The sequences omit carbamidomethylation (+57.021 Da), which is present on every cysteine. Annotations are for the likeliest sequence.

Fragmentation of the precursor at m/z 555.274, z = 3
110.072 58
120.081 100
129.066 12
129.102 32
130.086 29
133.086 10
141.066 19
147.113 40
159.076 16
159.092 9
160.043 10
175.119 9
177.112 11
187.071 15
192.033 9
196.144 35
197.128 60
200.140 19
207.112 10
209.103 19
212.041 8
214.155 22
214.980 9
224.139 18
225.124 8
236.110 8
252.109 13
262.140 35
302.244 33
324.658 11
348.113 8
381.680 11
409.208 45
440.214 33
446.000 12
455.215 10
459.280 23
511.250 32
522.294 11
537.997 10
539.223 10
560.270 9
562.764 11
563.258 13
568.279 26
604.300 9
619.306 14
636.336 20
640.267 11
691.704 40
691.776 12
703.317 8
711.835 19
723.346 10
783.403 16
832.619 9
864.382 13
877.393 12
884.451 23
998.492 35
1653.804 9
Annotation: 147.113: y1 +K, 262.140: y2 +D, 409.208: y3 +F, 522.294: y4 +L, 636.336: y5 +N, 783.403: y6 +F, 884.451: y7 +T, 998.492: y8 +N, 568.279: y9^2 +H, 711.835: y12^2 +TDA, 129.102: y1-18, 130.086: y1-17, 619.306: y5-17, 703.317: y12-17^2, 224.139: b2-18, 225.124: b2-17, 440.214: b4-18, 511.250: b5-18, 324.658: b6-18^2, 381.680: b7-18^2, 864.382: b8-17, 562.764: b10-18^2, 214.155: a2, 159.076: int(DA-28), 187.071: int(DA), 209.103: int(AH), 252.109: int(HN), 110.072: imm(H), 120.081: imm(F)
Peptide call: QLTDAHNTFNLFDK (99%)
Modified residues: none; Molecular formula: C74H110N20O24; Theoretical neutral mass: 1662.8002 Da; Backbone bonds with an ion: 10 of 13; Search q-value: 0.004; Stretches of unproven order: Q1-L2, T3-A5

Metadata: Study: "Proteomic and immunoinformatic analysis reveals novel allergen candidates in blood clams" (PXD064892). The protein sample was treated with trypsin for digestion. The instrument in this experiment was Orbitrap Exploris 240.